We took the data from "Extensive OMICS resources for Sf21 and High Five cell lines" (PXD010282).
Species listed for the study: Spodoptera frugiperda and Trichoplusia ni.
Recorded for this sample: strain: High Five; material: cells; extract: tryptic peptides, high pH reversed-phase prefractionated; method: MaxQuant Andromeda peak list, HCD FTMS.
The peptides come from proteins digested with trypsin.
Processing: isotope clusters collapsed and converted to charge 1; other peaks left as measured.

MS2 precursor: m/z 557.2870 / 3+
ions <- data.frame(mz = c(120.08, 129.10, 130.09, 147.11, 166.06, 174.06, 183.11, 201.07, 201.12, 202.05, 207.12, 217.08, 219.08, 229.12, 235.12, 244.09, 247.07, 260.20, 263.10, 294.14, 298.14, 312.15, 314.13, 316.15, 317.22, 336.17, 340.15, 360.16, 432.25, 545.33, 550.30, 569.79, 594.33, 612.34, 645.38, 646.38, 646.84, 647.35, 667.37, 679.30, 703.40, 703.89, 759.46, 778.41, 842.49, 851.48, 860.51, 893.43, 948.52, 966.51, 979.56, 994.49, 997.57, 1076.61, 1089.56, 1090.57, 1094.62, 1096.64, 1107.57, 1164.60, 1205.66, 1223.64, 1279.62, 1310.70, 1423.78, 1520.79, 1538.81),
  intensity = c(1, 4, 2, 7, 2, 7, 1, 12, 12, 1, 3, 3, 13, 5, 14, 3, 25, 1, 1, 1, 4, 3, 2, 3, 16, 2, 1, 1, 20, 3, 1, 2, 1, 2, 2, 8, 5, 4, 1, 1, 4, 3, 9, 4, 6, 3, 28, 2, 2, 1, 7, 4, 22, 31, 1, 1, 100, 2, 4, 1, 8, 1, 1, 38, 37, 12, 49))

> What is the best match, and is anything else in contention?
1) MDISEPHTLTIN(deam)GLK	very high

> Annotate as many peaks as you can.
129.10 y1-18, 130.09 y1-17, 147.11 y1, 183.11 IS-18 internal, 201.12 IS internal, 207.12 PH-28 internal, 217.08 SE internal, 219.08 a2, 229.12 DI internal, 235.12 PH internal, 247.07 b2, 260.20 y2, 298.14 DIS-18 internal, 314.13 SEP internal, 316.15 DIS internal, 317.22 y3, 336.17 PHT internal, 360.16 b3, 432.25 y4, 545.33 y5, 550.30 PHTLT internal, 612.34 y11^2, 646.38 y6, 646.84 y12-18^2, 759.46 y7, 842.49 y8-18, 860.51 y8, 979.56 y9-18, 997.57 y9, 1076.61 y10-18, 1094.62 y10, 1205.66 y11-18, 1310.70 y12, 1423.78 y13, 1520.79 y14-18, 1538.81 y14

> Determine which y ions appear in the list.
y1, y2, y3, y4, y5, y6, y7, y8, y9, y10, y11, y12, y13 and y14.